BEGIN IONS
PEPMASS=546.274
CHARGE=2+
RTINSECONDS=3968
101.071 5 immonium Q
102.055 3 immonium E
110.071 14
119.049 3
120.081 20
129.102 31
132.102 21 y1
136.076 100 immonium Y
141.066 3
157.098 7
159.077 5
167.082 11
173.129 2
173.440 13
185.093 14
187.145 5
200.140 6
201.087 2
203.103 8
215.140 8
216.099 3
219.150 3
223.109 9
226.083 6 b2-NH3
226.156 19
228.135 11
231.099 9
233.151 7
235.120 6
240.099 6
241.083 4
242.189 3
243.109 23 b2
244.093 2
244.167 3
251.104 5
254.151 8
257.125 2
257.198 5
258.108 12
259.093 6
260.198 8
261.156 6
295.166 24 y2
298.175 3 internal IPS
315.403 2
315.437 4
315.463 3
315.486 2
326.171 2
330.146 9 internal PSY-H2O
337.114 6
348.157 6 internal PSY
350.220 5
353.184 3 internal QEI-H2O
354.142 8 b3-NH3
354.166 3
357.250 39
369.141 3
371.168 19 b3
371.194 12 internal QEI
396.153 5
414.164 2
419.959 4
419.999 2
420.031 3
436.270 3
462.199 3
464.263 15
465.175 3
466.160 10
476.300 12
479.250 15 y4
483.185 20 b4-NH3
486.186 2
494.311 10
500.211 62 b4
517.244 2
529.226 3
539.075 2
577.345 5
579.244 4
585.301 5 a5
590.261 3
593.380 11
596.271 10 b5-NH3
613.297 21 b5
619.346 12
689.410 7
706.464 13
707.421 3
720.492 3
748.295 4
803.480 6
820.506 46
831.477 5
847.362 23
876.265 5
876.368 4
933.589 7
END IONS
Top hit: NQQEIPSYL (0.99)
Elemental formula: C48H74N12O17 | Calculated monoisotopic mass: 1090.5295 Da | Matched intensity: 38% | Protein: Transmembrane protein 263 (TMEM263, Q8WUH6) | Order taken from the database: N1-Q2, P6-S7
Likely interfering peptide: GTINIVHPKL, 2+, precursor 546.33. Ions: b2 159.077, y2 260.198, y3 357.250, y4 494.311, y5 593.380, y6 706.464, y7 820.506, y8 933.589

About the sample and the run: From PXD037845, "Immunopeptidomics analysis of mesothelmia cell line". The material is from Homo sapiens. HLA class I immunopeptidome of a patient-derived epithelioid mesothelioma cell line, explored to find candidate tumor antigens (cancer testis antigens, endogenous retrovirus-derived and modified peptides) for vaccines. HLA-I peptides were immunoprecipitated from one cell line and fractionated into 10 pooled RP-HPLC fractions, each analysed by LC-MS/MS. Enzyme: none (no digestion step). Instrument: Orbitrap Fusion.